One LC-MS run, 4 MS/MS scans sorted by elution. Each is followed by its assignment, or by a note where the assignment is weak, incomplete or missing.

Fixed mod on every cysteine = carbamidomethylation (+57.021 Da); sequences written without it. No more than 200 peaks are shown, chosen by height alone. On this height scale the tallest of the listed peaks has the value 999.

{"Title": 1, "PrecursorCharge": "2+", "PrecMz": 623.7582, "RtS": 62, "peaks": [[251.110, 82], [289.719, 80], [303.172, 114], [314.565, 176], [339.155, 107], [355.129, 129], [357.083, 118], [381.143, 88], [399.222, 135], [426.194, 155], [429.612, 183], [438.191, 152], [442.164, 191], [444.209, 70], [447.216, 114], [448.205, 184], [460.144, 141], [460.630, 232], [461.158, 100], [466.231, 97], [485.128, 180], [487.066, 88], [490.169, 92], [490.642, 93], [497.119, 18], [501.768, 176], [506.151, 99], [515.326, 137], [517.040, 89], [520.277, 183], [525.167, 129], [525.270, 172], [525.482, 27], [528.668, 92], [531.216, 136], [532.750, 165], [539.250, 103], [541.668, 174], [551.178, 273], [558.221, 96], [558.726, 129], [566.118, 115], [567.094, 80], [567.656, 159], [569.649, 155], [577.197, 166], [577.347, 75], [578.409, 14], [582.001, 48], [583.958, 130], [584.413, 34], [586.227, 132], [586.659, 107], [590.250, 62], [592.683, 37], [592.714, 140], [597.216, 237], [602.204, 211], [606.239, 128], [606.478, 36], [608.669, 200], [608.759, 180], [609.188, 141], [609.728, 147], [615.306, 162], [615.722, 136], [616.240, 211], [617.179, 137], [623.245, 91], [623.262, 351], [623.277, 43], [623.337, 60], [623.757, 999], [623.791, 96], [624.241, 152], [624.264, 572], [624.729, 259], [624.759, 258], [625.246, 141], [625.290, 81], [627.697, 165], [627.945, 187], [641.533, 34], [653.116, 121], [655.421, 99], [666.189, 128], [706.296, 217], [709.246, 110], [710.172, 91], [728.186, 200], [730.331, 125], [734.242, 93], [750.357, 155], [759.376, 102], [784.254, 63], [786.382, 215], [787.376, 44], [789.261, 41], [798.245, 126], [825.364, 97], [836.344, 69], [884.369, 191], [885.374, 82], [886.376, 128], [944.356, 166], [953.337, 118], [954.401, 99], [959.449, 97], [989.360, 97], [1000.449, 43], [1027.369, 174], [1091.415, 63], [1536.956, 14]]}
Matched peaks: none
Best candidate: no peptide assigned

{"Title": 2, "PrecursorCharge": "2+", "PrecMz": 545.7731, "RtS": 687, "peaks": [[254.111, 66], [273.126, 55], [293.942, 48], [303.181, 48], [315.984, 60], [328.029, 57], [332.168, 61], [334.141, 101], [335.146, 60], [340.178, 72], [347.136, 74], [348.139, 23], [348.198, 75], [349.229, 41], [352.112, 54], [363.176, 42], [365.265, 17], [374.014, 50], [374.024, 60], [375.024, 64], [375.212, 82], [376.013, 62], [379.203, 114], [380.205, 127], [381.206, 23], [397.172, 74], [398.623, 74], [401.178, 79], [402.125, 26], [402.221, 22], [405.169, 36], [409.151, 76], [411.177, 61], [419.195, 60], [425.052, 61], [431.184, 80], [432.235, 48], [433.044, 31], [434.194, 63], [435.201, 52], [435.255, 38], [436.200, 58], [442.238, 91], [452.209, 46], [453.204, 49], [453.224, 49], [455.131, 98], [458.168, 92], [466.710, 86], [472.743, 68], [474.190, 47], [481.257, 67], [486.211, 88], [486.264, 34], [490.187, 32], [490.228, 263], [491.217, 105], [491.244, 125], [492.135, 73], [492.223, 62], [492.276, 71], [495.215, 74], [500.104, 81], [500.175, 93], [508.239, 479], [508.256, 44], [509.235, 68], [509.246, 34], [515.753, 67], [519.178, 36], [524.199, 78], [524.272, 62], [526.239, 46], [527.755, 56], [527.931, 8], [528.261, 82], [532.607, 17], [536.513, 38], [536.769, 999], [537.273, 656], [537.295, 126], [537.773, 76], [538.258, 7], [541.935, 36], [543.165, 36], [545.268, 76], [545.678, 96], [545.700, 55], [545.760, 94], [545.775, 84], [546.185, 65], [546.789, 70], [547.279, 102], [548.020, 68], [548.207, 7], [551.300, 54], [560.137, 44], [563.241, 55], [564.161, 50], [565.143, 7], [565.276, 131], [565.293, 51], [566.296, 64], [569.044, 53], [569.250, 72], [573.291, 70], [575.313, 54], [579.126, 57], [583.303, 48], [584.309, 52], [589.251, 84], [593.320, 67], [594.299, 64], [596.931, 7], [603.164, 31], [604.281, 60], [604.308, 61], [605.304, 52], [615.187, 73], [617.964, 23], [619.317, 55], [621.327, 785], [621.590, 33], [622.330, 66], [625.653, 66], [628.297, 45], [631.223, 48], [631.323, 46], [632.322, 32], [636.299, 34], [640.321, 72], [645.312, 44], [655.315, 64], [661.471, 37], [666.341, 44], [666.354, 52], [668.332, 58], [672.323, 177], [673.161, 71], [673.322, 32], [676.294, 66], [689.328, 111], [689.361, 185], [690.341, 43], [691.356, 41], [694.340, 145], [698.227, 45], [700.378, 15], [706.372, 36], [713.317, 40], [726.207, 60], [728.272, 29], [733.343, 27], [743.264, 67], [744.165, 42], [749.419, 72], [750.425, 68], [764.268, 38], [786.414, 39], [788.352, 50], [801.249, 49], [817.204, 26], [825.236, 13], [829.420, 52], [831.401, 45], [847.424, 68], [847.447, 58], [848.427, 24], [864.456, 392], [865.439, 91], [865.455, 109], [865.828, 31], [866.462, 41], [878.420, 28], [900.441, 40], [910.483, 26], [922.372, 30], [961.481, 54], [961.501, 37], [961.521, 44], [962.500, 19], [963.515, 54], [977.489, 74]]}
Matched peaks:
ion	m/z
y3 +GFR	379.203
y4 +E	508.239
y5 +I	621.327
y6 +K	749.419
y6^2+	375.212
y7 +D	864.456
y8 +P	961.501
y8^2+	481.257
b5	583.303
y4-18	490.228
y4-17	491.217
y5-17	604.308
y7-17	847.424
y8-17^2+	472.743
b4-18	452.209
b5-18	565.293
b6-18	694.340
precursor-18^2+	536.769
precursor^2+	545.775
int(PDKIEG)	640.321
y4-17 13C	492.223
y4 13C	509.246
precursor-18^2+ 13C	537.273
precursor-18^2+ 13C2	537.773
y5 13C	622.330
y6 13C	750.425
y7-17 13C	848.427
y7 13C	865.455
y7 13C2	866.462
y8 13C	962.500
Best candidate: EPDKIEGFR
Reliability: 99%
Mods: none; Chemical formula: C48H75N13O16; Bond coverage: 6 of 8

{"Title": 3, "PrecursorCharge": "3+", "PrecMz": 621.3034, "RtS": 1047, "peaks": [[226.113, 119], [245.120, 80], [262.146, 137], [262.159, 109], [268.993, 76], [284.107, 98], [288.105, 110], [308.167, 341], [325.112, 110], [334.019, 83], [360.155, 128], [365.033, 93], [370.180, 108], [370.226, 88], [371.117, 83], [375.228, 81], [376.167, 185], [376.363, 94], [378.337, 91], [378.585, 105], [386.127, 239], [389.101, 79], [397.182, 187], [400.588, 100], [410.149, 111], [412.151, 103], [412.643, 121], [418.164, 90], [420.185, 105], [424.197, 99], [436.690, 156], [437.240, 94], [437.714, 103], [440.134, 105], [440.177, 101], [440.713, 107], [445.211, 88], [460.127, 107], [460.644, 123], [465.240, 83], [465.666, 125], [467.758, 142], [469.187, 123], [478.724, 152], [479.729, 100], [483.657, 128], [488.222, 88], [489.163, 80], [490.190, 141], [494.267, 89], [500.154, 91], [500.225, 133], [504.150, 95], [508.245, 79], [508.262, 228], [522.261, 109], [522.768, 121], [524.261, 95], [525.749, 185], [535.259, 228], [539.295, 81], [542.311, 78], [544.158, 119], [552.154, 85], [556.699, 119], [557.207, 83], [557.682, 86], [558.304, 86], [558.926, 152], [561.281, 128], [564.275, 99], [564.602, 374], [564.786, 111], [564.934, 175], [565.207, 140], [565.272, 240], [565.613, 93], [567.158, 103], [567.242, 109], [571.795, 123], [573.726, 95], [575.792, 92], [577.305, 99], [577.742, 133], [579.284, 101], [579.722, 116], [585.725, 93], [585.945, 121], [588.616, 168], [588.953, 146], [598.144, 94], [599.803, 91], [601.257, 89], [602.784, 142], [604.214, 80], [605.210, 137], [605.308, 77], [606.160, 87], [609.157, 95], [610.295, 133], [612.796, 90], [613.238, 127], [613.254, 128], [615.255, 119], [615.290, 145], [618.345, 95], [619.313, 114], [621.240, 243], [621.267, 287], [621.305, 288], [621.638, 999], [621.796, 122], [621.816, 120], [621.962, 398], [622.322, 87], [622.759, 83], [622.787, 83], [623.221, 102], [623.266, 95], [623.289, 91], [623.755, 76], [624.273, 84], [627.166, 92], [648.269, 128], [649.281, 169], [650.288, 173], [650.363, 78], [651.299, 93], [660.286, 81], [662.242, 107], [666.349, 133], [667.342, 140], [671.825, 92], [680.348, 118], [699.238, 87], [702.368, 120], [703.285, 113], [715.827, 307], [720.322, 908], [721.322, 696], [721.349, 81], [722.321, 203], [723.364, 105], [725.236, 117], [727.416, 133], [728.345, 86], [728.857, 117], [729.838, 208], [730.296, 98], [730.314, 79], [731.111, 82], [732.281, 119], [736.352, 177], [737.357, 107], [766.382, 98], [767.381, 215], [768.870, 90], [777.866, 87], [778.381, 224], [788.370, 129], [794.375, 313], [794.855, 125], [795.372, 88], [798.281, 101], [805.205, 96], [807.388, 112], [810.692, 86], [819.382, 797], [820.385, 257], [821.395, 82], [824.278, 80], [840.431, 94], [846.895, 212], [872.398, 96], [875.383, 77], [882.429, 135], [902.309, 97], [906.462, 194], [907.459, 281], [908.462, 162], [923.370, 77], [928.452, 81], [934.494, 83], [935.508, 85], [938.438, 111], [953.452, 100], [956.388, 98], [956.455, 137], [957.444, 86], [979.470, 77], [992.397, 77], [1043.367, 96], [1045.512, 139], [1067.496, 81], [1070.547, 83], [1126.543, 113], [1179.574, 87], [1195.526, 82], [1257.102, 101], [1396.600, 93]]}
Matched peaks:
ion	m/z
y2 +SR	262.146
y6	649.281
y7 +A	720.322
y8 +V	819.382
y9 +H	956.455
y9^2+	478.724
y10^2+ +L	535.259
y14^2+	728.345
y15^2+ +V	777.866
y16^3+ +H	564.602
b3 +VAH	308.167
b5 +VD	522.261
b6 +G	579.284
b9 +VDL	906.462
b11^2+ +HV	571.795
y2-17	245.120
y3-17	360.155
y7-17	703.285
y9-18	938.438
y15-18^2+	768.870
b6-18	561.281
a5	494.267
precursor-18^3+	615.290
precursor^3+	621.305
int(VDLH)	465.240
y16^3+ 13C	564.934
y16^3+ 13C2	565.272
y7 13C	721.322
y7 13C2	722.321
y8 13C	820.385
y8 13C2	821.395
Best candidate: VAHVDGVDLHVANTGDSR
Reliability: 90%
Mods: none; Chemical formula: C77H124N26O28; Bond coverage: 11 of 17

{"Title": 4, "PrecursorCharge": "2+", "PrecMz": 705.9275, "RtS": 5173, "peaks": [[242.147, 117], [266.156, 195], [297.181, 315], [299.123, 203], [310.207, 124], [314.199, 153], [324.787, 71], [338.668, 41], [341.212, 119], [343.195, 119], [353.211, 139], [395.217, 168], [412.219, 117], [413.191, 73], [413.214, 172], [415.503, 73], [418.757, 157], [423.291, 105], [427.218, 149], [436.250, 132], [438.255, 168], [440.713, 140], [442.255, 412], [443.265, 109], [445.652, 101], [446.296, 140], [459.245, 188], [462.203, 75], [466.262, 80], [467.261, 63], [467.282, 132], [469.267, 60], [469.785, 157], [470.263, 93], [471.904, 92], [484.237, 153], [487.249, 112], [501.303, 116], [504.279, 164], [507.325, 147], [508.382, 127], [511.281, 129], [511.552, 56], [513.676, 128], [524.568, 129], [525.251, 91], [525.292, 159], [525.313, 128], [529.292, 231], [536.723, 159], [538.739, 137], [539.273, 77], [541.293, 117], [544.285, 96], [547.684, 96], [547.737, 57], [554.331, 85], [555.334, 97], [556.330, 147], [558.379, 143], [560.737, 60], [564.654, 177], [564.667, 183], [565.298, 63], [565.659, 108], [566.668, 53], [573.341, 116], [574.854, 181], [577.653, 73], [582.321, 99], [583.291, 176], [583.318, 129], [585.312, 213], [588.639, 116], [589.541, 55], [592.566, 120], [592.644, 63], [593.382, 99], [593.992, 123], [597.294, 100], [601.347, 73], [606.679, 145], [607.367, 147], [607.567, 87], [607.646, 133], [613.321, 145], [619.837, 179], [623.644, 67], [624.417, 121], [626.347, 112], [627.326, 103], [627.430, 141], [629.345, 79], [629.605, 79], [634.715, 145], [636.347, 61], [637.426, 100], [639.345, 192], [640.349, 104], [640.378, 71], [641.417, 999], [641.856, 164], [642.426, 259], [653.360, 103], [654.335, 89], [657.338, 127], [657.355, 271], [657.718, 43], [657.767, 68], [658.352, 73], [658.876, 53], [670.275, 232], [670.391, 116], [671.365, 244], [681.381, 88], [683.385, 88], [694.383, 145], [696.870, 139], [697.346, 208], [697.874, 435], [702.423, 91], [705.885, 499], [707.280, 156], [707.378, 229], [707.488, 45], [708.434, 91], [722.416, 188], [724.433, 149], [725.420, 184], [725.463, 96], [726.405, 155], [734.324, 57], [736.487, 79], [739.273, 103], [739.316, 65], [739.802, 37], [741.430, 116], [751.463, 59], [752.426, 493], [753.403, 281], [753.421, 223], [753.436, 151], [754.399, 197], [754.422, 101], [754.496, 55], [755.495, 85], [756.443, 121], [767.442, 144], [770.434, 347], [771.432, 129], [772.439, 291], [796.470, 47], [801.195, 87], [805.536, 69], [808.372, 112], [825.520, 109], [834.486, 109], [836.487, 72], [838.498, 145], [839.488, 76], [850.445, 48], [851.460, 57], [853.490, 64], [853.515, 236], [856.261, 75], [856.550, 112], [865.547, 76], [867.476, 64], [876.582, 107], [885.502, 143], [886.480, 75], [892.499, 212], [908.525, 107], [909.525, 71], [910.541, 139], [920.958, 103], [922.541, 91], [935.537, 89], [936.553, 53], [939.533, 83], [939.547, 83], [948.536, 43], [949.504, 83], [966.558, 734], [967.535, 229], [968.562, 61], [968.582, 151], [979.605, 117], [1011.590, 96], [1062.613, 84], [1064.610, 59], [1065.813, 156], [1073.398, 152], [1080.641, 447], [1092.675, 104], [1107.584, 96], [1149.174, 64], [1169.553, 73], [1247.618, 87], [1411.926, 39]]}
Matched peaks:
ion	m/z
y6	641.417
y7 +L	754.496
b3 +AVA	242.147
b4 +V	341.212
b5 +T	442.255
b7 +NT	657.355
b8 +L	770.434
b9 +P	867.476
b10 +V	966.558
y3-18	314.199
y7-18	736.487
b6-17	539.273
b7-18	639.345
b8-18	752.426
b8-17	753.403
b9-17	850.445
b10-18	948.536
b11-17	1062.613
a9	839.488
b7-18 13C	640.349
y6 13C	642.426
b7 13C	658.352
b8 13C	771.432
Best candidate: AVAVTNTLPVLLSL
Reliability: 70%
Could also be: something unlisted, 30%

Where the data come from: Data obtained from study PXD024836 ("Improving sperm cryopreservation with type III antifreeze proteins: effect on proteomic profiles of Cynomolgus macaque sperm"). Experimental condition: organism: Macaca fascicularis; material: sperm. Enzyme: trypsin. Note that the instrument was timsTOF Pro.